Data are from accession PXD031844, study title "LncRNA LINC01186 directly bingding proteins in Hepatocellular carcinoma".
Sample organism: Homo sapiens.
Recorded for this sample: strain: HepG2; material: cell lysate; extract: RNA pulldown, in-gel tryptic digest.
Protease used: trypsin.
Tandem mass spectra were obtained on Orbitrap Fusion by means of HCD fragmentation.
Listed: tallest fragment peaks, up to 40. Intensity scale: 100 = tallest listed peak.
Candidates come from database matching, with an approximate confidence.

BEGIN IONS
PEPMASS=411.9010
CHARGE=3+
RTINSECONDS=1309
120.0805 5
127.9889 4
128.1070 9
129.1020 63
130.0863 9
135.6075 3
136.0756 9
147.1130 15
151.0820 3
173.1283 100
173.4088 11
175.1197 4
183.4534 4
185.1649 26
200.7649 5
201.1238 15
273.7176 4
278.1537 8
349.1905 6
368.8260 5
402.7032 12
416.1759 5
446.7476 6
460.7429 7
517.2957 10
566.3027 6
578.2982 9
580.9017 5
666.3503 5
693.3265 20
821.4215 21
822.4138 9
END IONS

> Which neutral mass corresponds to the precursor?
1232.681 Da, which is the difference m/z − 1.00728 multiplied by 3.

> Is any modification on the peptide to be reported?
The answer is no.

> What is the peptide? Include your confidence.
SILVKDTQAMK
Match confidence: near certain, 99%
Other candidates: none in contention

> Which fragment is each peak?
129.1020 (y1-H2O), 130.0863 (y1-NH3), 147.1130 (y1), 173.1283 (a2), 201.1238 (b2), 278.1537 (y2), 349.1905 (y3), 402.7032 (y7-NH3^2+), 416.1759 (internal-DTQA), 460.7429 (y8^2+), 517.2957 (y9^2+), 578.2982 (y5), 693.3265 (y6), 821.4215 (y7)

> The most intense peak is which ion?
For m/z 173.1283, the assignment is a2: the first 2 residues (SI), charge 1+, minus CO.

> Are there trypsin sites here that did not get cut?
The sequence shows 1: after K5.